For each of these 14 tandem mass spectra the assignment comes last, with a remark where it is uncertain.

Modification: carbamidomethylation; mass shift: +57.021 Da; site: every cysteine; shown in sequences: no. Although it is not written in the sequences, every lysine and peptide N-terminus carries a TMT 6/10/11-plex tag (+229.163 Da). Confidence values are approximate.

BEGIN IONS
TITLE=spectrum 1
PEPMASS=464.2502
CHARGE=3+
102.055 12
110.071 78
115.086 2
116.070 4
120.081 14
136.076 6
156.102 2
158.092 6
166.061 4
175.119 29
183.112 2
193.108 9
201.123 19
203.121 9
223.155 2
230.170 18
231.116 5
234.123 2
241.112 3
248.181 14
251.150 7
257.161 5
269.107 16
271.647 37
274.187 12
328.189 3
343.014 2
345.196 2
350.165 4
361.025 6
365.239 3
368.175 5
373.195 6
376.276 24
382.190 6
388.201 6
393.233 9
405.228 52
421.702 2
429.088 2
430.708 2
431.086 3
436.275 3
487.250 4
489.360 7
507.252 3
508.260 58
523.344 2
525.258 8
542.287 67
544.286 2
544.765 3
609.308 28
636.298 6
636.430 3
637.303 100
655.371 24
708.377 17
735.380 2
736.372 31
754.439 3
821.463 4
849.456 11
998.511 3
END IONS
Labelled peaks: immonium E = 102.055; immonium H = 110.071; immonium Y = 136.076; y1-NH3 = 158.092; y1 = 175.119; int MV-CO = 203.121; int LH-CO = 223.155; tag ion = 230.170; int MV = 231.116; int HM-CO = 241.112; int LH = 251.150; y2-NH3 = 257.161; int HM = 269.107; y4++ = 271.647; y2 = 274.187; y5++ = 328.189; a1 = 365.239; int HMV = 368.175; int LHM = 382.190; y3-NH3 = 388.201; b1 = 393.233; y3 = 405.228; b2 = 508.260; y4-NH3 = 525.258; y4 = 542.287; a3 = 609.308; b3 = 637.303; y5 = 655.371; a4 = 708.377; b4 = 736.372; y6 = 754.439; a5 = 821.463; b5 = 849.456; y8 = 998.511
Match: YDEVLHMVR (0.99)

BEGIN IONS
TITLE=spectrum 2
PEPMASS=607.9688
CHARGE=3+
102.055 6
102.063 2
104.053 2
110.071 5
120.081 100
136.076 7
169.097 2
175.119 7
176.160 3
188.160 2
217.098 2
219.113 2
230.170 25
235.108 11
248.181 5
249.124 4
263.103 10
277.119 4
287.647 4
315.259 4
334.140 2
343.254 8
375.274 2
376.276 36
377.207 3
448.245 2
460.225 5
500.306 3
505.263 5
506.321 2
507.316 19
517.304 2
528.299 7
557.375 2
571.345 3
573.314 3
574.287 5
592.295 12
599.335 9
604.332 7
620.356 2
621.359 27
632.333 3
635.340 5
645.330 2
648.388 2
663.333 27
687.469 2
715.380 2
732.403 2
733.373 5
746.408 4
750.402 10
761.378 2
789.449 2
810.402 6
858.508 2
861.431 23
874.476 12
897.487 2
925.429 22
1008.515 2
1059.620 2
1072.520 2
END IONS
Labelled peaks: immonium E = 102.055; immonium M = 104.053; immonium F = 120.081; int AF = 219.113; tag ion = 230.170; int FD-CO = 235.108; int FE-CO = 249.124; int FD = 263.103; int FE = 277.119; int AFD = 334.140; y1 = 376.276; b1 = 377.207; b2 = 448.245; b3 = 505.263; y2 = 507.316; b4-CH4SO = 528.299; b4-H2O = 574.287; b4 = 592.295; b5-CH4SO = 599.335; y3-NH3 = 604.332; y3 = 621.359; a5 = 635.340; b5 = 663.333; y4-NH3 = 733.373; b6-CH4SO = 746.408; y4 = 750.402; b6 = 810.402; b7-CH4SO = 861.431; b7 = 925.429
Match: M(ox)AGSAFDFENMK (0.99)

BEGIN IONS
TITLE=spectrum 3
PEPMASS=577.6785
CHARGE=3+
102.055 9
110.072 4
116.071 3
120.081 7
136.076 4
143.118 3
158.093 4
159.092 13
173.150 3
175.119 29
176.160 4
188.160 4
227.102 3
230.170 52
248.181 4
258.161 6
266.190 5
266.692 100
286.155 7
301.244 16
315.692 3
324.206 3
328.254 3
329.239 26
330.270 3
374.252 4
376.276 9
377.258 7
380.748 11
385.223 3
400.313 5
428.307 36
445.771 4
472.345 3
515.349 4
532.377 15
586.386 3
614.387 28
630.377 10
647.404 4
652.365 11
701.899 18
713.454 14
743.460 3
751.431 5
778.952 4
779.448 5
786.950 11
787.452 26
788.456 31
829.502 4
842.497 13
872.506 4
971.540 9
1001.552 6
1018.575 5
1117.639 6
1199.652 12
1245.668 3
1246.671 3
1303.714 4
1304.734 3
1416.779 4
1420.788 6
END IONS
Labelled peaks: immonium E = 102.055; y1-NH3 = 158.093; immonium W = 159.092; y1 = 175.119; tag ion = 230.170; int VW-CO = 258.161; y2++ = 266.692; int VW = 286.155; a1 = 301.244; y3-NH3++ = 315.692; y3++ = 324.206; b1 = 329.239; y4++ = 380.748; int VWV = 385.223; a2 = 400.313; b2 = 428.307; y2-NH3 = 515.349; y2 = 532.377; a3 = 586.386; b3 = 614.387; y3-NH3 = 630.377; y3 = 647.404; y8++ = 652.365; y9++ = 701.899; b4 = 713.454; y4-NH3 = 743.460; b9++ = 778.952; b9++ isotope = 779.448; b5 = 842.497; y5-NH3 = 872.506; b6 = 971.540; y6-NH3 = 1001.552; y6 = 1018.575; y7 = 1117.639; b8 = 1199.652; y8 = 1303.714
Match: VVWVEELDKR (0.50); VVWVEEIDKR (0.50)
I/L variants: identical fragment masses.

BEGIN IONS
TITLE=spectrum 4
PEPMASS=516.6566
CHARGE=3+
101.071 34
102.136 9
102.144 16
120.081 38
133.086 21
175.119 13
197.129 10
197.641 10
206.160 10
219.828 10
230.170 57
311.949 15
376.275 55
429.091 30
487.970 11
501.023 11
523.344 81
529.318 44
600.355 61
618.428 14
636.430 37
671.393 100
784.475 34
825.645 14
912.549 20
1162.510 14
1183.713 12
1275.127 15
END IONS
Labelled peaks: immonium Q = 101.071; immonium F = 120.081; tag ion = 230.170; y1 = 376.275; y2 = 523.344; b3 = 529.318; b4 = 600.355; y3 = 636.430; b5 = 671.393; b6 = 784.475
Match: VAEAALQIFK (0.99)

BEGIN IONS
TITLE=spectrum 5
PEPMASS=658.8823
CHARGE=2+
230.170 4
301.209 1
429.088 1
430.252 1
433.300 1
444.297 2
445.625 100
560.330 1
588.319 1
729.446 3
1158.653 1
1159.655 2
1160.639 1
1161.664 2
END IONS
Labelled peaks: tag ion = 230.170; b1 = 301.209; b2 = 430.252; y2 = 433.300; a4 = 560.330; b4 = 588.319; y5 = 729.446
Match: AEGTPAQGK (0.90)

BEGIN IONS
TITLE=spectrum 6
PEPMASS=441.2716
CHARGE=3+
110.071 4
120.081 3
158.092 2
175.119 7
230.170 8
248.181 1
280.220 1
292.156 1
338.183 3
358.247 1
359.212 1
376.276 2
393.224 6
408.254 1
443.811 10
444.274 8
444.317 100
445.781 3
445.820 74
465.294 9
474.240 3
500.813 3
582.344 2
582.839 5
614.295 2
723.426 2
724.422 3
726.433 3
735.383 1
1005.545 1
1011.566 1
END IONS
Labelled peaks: immonium F = 120.081; y1-NH3 = 158.092; y1 = 175.119; tag ion = 230.170; b2++ = 358.247; y3 = 393.224; b4++ = 465.294; b5++ = 500.813; y6 = 735.383
Match: KQVDAFR (0.90)

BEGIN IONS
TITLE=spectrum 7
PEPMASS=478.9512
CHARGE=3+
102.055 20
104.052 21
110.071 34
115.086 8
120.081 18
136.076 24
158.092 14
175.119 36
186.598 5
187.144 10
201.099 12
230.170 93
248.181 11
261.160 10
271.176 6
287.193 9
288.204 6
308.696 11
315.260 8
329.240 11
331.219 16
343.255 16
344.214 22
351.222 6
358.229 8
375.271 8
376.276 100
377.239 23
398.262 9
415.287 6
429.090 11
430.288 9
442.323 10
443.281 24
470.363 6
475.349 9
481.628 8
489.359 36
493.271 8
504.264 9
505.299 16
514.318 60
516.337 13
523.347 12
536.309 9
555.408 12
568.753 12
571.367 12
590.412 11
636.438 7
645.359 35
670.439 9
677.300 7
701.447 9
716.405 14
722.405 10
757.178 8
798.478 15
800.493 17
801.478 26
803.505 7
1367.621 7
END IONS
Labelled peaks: immonium E = 102.055; immonium M = 104.052; tag ion = 230.170; b1 = 287.193; b2 = 344.214; y4-H2O++ = 351.222; y1 = 376.276; a3 = 415.287; b3 = 443.281; y2 = 489.359; b4 = 514.318; y3 = 590.412; b5 = 645.359; y4-H2O = 701.447; b6 = 716.405
Match: GGVAMAETLK (0.99)

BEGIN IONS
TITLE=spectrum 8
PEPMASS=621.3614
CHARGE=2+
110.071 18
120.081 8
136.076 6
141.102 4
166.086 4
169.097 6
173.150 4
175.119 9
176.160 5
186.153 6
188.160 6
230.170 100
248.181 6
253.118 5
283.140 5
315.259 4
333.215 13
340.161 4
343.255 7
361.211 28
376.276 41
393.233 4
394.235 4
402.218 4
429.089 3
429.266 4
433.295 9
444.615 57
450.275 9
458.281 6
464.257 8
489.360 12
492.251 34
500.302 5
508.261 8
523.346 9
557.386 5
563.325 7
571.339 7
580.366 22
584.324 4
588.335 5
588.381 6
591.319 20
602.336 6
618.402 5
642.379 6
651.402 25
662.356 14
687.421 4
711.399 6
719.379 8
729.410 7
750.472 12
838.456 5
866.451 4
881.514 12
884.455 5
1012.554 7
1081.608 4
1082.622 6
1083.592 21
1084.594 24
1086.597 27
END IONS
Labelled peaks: immonium F = 120.081; tag ion = 230.170; a1 = 333.215; b1 = 361.211; y1 = 376.276; a2 = 464.257; b2 = 492.251; y2 = 523.346; a3 = 563.325; y3 = 580.366; b3 = 591.319; y4 = 651.402; b4 = 662.356; b5 = 719.379; y5 = 750.472; a6 = 838.456; b6 = 866.451; y6 = 881.514
Match: MMVAGFK (0.99)

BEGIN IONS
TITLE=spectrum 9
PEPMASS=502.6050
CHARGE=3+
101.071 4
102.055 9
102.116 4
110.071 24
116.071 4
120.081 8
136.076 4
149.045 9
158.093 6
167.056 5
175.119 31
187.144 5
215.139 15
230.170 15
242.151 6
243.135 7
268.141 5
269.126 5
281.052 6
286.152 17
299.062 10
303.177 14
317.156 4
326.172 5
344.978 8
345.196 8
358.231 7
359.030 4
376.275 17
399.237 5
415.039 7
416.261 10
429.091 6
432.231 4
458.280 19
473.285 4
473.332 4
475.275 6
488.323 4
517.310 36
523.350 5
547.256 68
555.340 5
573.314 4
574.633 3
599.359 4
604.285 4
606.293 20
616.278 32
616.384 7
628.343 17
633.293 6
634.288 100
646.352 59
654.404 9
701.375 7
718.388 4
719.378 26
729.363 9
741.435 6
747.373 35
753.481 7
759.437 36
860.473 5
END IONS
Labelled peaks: immonium Q = 101.071; immonium E = 102.055; y1-NH3 = 158.093; y1 = 175.119; int TL-CO = 187.144; int TL = 215.139; tag ion = 230.170; int LQ = 242.151; int LE = 243.135; y2-NH3 = 286.152; y2 = 303.177; b1 = 345.196; y3-NH3 = 399.237; y3 = 416.261; b2 = 432.231; y4 = 517.310; b3 = 547.256; a4 = 606.293; b4-H2O = 616.278; y5-H2O = 628.343; b4 = 634.288; y5 = 646.352; a5 = 719.378; b5-H2O = 729.363; b5 = 747.373; y6 = 759.437
Match: DSDSILETLQR (0.99)

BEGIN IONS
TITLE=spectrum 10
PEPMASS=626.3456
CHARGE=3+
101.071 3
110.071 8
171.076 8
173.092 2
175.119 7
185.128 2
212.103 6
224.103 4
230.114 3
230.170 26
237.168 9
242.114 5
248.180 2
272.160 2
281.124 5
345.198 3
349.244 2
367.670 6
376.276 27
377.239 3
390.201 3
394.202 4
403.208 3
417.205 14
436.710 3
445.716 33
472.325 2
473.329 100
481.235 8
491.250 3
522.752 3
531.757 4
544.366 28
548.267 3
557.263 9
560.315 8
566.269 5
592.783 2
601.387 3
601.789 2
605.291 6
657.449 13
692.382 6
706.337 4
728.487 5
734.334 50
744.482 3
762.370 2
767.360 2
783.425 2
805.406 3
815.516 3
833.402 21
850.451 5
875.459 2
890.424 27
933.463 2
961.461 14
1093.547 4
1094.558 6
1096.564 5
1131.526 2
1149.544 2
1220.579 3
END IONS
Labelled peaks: int AT = 173.092; int AL = 185.128; int GAT-H2O = 212.103; int GAT = 230.114; tag ion = 230.170; y2++ = 237.168; int SAL = 272.160; y1 = 376.276; b1 = 390.201; y2 = 473.329; b2 = 491.250; y3 = 544.366; b3 = 548.267; b4 = 605.291; y4 = 657.449; a5 = 706.337; y5 = 728.487; b5 = 734.334; a6 = 805.406; y6 = 815.516; b6 = 833.402; b7 = 890.424; a8 = 933.463; b8 = 961.461; b10-H2O = 1131.526; b10 = 1149.544; b11 = 1220.579
Match: CTGGEVGATSALAPK (0.99)

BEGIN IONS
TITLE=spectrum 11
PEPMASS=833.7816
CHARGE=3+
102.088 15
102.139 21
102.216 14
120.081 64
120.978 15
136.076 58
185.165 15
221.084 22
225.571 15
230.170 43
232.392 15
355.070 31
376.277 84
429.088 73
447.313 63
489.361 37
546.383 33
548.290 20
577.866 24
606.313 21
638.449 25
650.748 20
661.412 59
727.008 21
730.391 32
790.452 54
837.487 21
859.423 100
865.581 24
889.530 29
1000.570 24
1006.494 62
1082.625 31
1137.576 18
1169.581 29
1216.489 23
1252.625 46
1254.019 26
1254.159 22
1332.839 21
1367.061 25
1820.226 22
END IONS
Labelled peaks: immonium F = 120.081; immonium Y = 136.076; tag ion = 230.170; y1 = 376.277; y2 = 447.313; y3 = 546.383; y4 = 661.412; b4 = 730.391; y5 = 790.452; b5 = 859.423; y6 = 889.530; y7-NH3 = 1000.570; b6 = 1006.494
Match: ELEEEFYTLVQVEDVAK (0.99)

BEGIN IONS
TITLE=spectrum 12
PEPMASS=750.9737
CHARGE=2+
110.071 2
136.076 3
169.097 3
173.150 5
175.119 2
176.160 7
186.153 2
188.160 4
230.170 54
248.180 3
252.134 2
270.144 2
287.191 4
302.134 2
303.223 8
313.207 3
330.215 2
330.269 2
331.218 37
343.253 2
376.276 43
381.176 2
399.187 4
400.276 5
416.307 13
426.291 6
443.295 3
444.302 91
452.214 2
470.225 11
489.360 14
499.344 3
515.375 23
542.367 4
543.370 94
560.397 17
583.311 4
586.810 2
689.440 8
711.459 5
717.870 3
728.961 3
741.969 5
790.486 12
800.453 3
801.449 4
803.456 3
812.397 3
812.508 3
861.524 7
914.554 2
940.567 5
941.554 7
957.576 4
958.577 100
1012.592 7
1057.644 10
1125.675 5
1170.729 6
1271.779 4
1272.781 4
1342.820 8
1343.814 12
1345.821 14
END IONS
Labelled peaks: int PA = 169.097; tag ion = 230.170; int PAT-H2O = 252.134; int PAT = 270.144; int ATE = 302.134; a1 = 303.223; b1 = 331.218; y1 = 376.276; int PATE = 399.187; a2 = 416.307; b2-H2O = 426.291; b2 = 444.302; int PATEA = 470.225; y2 = 489.360; a3 = 515.375; b3 = 543.370; y3 = 560.397; int PATEAI = 583.311; y4 = 689.440; b5 = 711.459; parent-H2O++ = 741.969; y5 = 790.486; b6 = 812.508; y6 = 861.524; y7-H2O = 940.567; b7 = 941.554; y7 = 958.577; b8 = 1012.592; y8 = 1057.644; b9 = 1125.675; y9 = 1170.729
Match: TLVPATEAIK (0.99)

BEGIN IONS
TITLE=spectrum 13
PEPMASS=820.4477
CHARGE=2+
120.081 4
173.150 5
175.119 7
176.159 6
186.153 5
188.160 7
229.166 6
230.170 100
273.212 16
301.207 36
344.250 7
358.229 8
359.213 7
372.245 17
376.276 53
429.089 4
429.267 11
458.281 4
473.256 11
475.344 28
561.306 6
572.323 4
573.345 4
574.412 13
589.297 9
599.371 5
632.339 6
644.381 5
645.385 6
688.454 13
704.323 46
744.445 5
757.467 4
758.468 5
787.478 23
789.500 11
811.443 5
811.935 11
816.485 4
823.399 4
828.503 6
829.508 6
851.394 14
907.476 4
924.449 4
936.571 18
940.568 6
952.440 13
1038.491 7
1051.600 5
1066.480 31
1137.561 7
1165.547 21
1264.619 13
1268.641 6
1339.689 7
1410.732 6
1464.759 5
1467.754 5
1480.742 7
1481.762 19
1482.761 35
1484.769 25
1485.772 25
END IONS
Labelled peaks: immonium F = 120.081; tag ion = 230.170; a1 = 273.212; b1 = 301.207; a2 = 344.250; b2 = 372.245; y1 = 376.276; b3 = 429.267; y2 = 475.344; y3 = 574.412; b4 = 589.297; y4 = 688.454; b5 = 704.323; y5 = 789.500; parent-H2O++ = 811.443; parent-NH3++ = 811.935; a6 = 823.399; b6 = 851.394; a7 = 924.449; y6 = 936.571; b7 = 952.440; a8 = 1038.491; y7 = 1051.600; b8 = 1066.480; a9 = 1137.561; b9 = 1165.547; b10 = 1264.619; y9 = 1268.641; y10 = 1339.689
Match: AAGCDFTNVVK (0.99)

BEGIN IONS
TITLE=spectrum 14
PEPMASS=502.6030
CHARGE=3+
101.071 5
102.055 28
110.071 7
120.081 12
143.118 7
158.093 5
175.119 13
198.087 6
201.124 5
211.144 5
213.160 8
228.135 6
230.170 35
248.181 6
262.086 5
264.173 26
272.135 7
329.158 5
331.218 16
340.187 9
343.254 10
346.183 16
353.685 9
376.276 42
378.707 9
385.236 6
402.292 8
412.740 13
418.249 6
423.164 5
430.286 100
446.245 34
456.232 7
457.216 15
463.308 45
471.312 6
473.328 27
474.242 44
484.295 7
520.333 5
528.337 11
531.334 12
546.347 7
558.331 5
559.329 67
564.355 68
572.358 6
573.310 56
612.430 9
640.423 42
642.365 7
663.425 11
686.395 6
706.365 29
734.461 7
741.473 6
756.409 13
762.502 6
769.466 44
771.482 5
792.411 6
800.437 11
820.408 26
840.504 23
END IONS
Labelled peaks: immonium Q = 101.071; y1-NH3 = 158.093; y1 = 175.119; tag ion = 230.170; y2-NH3 = 272.135; y3-NH3 = 329.158; y3 = 346.183; a2 = 418.249; b2 = 446.245; y4-H2O = 456.232; y4-NH3 = 457.216; y4 = 474.242; a3 = 531.334; b3 = 559.329; y5 = 573.310; b4-CH4SO = 642.365; y6 = 686.395; b4 = 706.365; b5-CH4SO = 756.409; a5 = 792.411; y7 = 800.437; b5 = 820.408
Match: DTLM(ox)NLVQGNR (0.95)

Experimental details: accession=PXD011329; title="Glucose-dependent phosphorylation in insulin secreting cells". Organism of origin: Rattus norvegicus. Cleaved with trypsin. Instrument | LTQ Orbitrap Elite.